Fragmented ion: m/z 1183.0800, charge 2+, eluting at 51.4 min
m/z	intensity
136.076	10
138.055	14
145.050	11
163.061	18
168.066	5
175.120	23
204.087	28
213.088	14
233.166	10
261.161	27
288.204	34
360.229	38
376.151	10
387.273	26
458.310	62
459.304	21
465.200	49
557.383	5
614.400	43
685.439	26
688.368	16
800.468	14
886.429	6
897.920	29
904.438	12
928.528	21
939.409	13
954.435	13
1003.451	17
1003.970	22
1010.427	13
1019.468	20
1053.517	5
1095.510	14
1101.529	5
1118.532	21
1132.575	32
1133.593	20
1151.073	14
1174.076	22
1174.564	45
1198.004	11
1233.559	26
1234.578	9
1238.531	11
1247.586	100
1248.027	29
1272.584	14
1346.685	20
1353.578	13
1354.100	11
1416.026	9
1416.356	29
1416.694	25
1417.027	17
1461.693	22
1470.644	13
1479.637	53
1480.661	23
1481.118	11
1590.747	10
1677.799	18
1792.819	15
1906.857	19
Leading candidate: IFVVNDSEDVDGM(ox)QDAGVAVLR [confident, 99%]
Molecular formula: C100H161N27O37S; Intensity explained: 59%; Bonds covered: 19 of 21; From protein: UDP-glucose:glycoprotein glucosyltransferase 1 (UGGT1, Q9NYU2); Position in protein: 532-553; Species: Homo sapiens; Observed mass: 2364.145 Da
What each peak is:
175.120 y1
233.166 a2
261.161 b2
288.204 y2
360.229 b3
387.273 y3
458.310 y4
459.304 b4
557.383 y5
614.400 y6
685.439 y7
688.368 b6
800.468 y8
886.429 b8-18
904.438 b8
928.528 y9
1003.451 y19(2+)
1019.468 b9
1101.529 b10-17
1118.532 b10
1132.575 y11
1151.073 precursor-64(2+)
1174.076 precursor-18(2+)
1174.564 precursor-17(2+)
1233.559 b11
1247.586 y12
1272.584 b12-18
1346.685 y13
1461.693 y14
1590.747 y15
1677.799 y16
1792.819 y17
1906.857 y18

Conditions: Organism: Homo sapiens. Fragmentation method: HCD.